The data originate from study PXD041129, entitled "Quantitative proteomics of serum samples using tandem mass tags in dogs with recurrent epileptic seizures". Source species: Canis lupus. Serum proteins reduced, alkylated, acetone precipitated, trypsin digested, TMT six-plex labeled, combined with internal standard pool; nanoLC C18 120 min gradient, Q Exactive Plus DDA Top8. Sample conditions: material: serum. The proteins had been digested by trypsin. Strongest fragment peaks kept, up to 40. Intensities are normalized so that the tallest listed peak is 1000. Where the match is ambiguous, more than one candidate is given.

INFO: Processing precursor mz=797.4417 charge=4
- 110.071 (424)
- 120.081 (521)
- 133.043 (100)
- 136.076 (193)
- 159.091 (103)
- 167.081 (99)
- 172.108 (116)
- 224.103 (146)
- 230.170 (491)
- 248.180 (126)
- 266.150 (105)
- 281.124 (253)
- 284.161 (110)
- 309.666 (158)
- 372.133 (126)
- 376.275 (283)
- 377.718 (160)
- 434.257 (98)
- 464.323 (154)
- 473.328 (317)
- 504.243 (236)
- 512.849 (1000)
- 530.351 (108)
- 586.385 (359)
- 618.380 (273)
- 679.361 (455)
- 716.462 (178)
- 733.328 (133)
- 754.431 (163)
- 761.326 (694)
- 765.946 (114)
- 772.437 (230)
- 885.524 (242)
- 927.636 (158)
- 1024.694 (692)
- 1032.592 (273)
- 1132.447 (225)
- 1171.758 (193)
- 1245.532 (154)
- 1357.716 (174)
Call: (tmt)-NC(cam)PC(cam)PGC(cam)GLLGGPSVFIFPPK(tmt)PK(tmt) (90%)
Explained intensity: 63%
Specificity: one end was not made by the enzyme
Order taken from the database: N1-C2, P3-C4, P5-G8, L10-V15, F16-I17, P20-K21
Annotated peaks: 376.275 y1, 473.328 y2, 927.636 y4, 464.323 y4(2+), 1024.694 y5, 512.849 y5(2+), 1171.758 y6, 586.385 y6(2+), 716.462 y8(2+), 504.243 b2, 761.326 b4, 1132.447 b8, 1245.532 b9, 1357.716 b21(2+), 733.328 a4, 266.150 int PSV-18, 284.161 int PSV, 372.133 int PGC(cam)G, 120.081 imm. F, 133.043 imm. C(cam), 230.170 whole tag